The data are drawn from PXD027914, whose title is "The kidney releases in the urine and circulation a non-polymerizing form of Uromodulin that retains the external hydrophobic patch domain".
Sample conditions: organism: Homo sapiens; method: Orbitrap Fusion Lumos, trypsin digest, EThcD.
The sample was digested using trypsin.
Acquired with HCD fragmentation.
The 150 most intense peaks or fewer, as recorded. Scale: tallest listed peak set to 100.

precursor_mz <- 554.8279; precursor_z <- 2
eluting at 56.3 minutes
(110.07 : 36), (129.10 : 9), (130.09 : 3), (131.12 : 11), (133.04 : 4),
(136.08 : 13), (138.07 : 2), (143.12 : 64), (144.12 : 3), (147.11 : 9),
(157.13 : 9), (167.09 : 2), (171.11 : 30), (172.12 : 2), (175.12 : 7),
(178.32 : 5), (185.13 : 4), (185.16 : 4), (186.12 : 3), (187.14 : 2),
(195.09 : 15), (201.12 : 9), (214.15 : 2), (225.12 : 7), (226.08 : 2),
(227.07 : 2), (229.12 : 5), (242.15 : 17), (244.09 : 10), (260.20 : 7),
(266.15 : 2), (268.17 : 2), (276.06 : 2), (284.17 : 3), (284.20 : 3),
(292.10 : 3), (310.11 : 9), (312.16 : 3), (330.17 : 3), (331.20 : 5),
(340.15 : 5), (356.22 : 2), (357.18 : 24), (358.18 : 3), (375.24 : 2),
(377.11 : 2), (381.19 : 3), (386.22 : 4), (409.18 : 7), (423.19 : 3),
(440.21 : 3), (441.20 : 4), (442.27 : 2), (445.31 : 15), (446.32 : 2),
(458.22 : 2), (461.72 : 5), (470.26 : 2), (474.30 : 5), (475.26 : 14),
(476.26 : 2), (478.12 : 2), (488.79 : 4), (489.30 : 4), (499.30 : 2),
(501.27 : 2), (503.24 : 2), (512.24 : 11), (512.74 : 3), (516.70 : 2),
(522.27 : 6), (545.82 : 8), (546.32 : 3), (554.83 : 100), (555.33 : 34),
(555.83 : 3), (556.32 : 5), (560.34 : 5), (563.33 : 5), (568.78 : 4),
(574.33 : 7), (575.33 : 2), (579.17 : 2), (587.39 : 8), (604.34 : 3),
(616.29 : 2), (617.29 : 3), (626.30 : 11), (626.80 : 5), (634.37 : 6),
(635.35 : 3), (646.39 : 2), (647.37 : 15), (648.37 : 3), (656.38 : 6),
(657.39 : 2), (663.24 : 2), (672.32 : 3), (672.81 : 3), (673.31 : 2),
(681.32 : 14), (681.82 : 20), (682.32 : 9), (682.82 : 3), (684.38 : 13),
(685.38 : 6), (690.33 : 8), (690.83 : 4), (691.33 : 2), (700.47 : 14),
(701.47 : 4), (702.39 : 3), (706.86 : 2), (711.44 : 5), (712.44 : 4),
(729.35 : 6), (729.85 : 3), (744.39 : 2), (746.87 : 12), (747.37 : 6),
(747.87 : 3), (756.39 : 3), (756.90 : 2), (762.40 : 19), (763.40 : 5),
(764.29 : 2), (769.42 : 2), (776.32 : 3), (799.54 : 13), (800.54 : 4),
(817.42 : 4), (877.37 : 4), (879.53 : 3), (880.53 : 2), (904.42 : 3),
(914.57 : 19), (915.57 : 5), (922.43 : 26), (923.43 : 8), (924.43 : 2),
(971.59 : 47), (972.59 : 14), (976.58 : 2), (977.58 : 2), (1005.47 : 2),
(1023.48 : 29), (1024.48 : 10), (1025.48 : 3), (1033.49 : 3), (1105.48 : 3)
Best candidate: HGDVLIVSLR
Certainty: secure, 99%
Mods: none
Formula: C49H85N15O14
Theoretical neutral mass: 1107.6400 Da
Precursor error: +1.1 ppm
Intensity explained: 33%
Backbone bonds with an ion: 8 of 9
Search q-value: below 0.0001
Order taken from the database: S8-L9
Annotation: 110.07 -> Imm-H, 167.09 -> a(2), 175.12 -> y(1), 195.09 -> b(2), 292.10 -> b(3)-H2O, 310.11 -> b(3), 375.24 -> y(3), 381.19 -> a(4), 409.18 -> b(4), 474.30 -> y(4), 522.27 -> b(5), 545.82 -> precursor-H2O(2+), 546.32 -> precursor-H2O(2+) 13C, 554.83 -> precursor(2+), 555.33 -> precursor(2+) 13C, 555.83 -> precursor(2+) 13C2, 587.39 -> y(5), 635.35 -> b(6), 700.47 -> y(6), 701.47 -> y(6) 13C, 799.54 -> y(7), 800.54 -> y(7) 13C, 914.57 -> y(8), 915.57 -> y(8) 13C, 971.59 -> y(9), 972.59 -> y(9) 13C